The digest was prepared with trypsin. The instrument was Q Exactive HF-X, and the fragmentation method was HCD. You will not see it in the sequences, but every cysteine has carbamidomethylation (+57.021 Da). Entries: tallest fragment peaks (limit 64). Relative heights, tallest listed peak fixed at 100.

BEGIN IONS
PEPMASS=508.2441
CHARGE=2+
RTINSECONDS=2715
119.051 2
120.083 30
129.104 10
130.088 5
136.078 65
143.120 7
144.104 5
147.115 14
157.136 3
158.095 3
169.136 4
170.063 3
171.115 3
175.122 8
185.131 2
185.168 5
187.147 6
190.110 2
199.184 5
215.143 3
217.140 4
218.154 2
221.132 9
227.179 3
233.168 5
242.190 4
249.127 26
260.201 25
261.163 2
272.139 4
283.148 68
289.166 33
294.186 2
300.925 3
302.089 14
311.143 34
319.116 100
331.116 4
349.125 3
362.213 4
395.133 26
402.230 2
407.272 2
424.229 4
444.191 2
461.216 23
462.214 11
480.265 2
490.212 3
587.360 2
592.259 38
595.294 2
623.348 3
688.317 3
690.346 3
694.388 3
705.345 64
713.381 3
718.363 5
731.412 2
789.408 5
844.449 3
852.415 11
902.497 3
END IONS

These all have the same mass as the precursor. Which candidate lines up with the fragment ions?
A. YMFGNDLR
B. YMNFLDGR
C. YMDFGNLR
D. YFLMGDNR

The answer is D. Number of matched b and y ions: 2 for A, 2 for B, 2 for C and 8 for D.

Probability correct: 0.99
Labelled peaks: imm. F (120.08), imm. Y (136.08), y1-NH3 (158.10), y1 (175.12), internal-FL-CO (233.17), internal-FL (261.16), y2-NH3 (272.14), a2 (283.15), y2 (289.17), b2 (311.14), b3 (424.23), y4-NH3 (444.19), y4 (461.22), y5 (592.26), y6-NH3 (688.32), y6 (705.35), y7 (852.42)